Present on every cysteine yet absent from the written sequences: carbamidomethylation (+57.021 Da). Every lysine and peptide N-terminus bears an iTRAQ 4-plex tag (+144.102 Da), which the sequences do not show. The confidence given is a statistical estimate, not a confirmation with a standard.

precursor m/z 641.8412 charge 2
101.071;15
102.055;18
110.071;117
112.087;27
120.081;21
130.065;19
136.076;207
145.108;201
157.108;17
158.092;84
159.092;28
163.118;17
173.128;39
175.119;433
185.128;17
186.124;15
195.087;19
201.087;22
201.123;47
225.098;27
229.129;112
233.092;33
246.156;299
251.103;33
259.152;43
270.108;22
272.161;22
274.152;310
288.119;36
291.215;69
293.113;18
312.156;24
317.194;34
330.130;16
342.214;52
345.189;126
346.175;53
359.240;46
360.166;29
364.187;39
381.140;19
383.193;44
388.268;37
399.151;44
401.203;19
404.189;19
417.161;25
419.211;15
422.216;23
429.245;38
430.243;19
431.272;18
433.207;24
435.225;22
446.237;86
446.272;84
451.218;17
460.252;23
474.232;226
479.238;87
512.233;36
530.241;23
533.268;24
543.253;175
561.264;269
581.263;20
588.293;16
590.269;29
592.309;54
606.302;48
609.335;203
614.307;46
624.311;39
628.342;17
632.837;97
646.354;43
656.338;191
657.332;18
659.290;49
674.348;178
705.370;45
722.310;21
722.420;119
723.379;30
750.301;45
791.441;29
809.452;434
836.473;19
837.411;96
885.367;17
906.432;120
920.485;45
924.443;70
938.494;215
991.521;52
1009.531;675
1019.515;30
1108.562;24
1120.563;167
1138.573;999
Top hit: EAESIYSLAR
Posterior probability: 0.99
PTMs: only the fixed ones; Monoisotopic mass: 1281.6687 Da; Bonds covered: 9 of 9; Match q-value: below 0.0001; Precursor neutral mass: 1281.668 Da; Order not shown by the fragments: none
Fragment assignments:
- 102.055: imm(E)
- 112.087: imm(R-NH3)
- 136.076: imm(Y)
- 145.108: whole tag
- 157.108: y1-H2O
- 158.092: y1-NH3
- 173.128: int. SI-CO
- 175.119: y1
- 185.128: int. LA
- 201.087: int. AE
- 201.123: int. SI
- 229.129: y2-NH3
- 233.092: int. YS-H2O
- 246.156: y2
- 251.103: int. YS
- 270.108: int. AES-H2O
- 272.161: int. SLA
- 274.152: b1
- 288.119: int. AES
- 317.194: a2
- 342.214: y3-NH3
- 345.189: b2
- 346.175: int. SIY-H2O
- 359.240: y3
- 364.187: int. SIY
- 401.203: int. AESI
- 429.245: y4-NH3
- 435.225: int. YSLA
- 446.237: a3
- 446.272: y4
- 451.218: int. SIYS
- 474.232: b3
- 533.268: a4
- 543.253: b4-H2O
- 561.264: b4
- 592.309: y5-NH3
- 609.335: y5
- 632.837: parent-H2O++
- 646.354: a5
- 656.338: b5-H2O
- 674.348: b5
- 722.420: y6
- 791.441: y7-H2O
- 809.452: y7
- 837.411: b6
- 906.432: b7-H2O
- 920.485: y8-H2O
- 924.443: b7
- 938.494: y8
- 991.521: y9-H2O
- 1009.531: y9
- 1019.515: b8-H2O
- 1108.562: b9

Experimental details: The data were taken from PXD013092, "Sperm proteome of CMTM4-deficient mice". Sample origin: Mus musculus. Conditions of this sample: material: sperm; itraq mix: Cmtm4 knockout and wild type. Proteolytic enzyme: trypsin. Acquisition was done on Q Exactive.